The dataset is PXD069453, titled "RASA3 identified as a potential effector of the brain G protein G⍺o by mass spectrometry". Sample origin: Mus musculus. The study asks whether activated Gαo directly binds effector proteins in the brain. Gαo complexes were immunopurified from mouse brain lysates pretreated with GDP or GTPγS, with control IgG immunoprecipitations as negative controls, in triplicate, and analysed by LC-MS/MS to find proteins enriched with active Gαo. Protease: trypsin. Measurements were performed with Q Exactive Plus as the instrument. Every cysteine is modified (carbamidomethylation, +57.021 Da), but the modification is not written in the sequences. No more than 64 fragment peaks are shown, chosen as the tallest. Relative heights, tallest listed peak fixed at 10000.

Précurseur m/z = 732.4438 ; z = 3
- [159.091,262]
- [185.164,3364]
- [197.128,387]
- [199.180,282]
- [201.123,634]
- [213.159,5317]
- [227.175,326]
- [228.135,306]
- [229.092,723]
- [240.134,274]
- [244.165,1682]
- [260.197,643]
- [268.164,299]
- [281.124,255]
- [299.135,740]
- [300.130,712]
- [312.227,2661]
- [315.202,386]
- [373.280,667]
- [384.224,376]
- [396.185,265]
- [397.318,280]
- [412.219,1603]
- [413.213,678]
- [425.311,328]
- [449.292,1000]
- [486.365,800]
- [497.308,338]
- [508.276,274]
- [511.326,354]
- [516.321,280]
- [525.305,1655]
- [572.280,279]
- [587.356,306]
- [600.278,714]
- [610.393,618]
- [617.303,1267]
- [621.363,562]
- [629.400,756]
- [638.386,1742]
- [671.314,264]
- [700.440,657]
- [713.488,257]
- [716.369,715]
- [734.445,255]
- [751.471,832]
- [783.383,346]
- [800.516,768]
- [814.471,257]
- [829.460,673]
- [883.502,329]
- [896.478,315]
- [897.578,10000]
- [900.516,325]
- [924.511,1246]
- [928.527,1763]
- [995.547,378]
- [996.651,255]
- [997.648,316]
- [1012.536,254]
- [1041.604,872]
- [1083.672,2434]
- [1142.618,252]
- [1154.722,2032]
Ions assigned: y2 +LK at 260.197; y3 +L at 373.280; y4 +L at 486.365; y6 +NL at 713.488; y7 +S at 800.516; y8 +P at 897.578; y8^2 at 449.292; y9 +V at 996.651; y10 +S at 1083.672; y11 +A at 1154.722; b2 +IV at 213.159; b3 +V at 312.227; b4 +L at 425.311; b6 +GF at 629.400; b7 +A at 700.440; b9 +GG at 814.471; b10 +N at 928.527; b11 +I at 1041.604; a2 at 185.164; a4 at 397.318; int(VP) at 197.128; int(LL-28) at 199.180; int(LL) at 227.175; int(NI) at 228.135; int(GGN) at 229.092; int(PSN-18) at 281.124; int(PSN) at 299.135; int(AGGN) at 300.130; int(PSNL) at 412.219; int(PSNLL) at 525.305; int(PSNLLL) at 638.386; y9+i at 997.648
Proposed peptides:
* IVVLGFAGGNIASVPSNLLLLK 99%
Mods: none
Formula: C103H175N25O27
Calculated monoisotopic mass: 2194.3089 Da
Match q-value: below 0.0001
Protein: Quinone oxidoreductase-like protein 2 (Cryzl2, Q3UNZ8)
Location: 259-280